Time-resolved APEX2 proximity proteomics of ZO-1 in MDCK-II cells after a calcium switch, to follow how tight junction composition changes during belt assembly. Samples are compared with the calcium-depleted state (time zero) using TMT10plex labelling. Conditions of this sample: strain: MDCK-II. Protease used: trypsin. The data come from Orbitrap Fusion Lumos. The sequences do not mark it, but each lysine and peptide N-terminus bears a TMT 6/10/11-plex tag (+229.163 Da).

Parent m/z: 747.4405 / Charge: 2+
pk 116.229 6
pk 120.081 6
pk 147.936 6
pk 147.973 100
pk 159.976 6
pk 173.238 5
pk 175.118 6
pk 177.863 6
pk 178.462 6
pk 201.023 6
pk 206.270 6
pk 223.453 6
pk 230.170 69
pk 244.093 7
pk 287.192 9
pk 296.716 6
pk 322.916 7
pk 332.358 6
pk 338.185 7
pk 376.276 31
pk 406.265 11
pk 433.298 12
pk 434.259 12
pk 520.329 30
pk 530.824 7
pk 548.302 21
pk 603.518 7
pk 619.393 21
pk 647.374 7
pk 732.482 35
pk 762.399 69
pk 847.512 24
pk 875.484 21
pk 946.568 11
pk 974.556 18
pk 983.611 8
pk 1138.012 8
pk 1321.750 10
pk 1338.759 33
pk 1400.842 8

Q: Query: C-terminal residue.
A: K (lysine).

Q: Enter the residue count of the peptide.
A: Its length is 10 residues.

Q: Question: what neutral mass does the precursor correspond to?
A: Mass (neutral) 1492.866 Da, computed as (m/z − 1.00728) × 2.

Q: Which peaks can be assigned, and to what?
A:
120.081	immonium F
230.170	tag ion
287.192	b1
376.276	y1
406.265	a2
433.298	y2
434.259	b2
520.329	y3
548.302	b3
619.393	y4
647.374	b4
732.482	y5
762.399	b5
847.512	y6
875.484	b6
946.568	y7
974.556	b7

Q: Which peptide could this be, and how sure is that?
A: GFNVDLVSGK (confidence 0.99)

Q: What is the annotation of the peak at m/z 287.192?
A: m/z 287.192 is labelled b1, which refers to the first residue (G), charge 1+.

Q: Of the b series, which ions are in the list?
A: b1, b2, b3, b4, b5, b6 and b7.

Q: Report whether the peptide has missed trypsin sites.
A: No.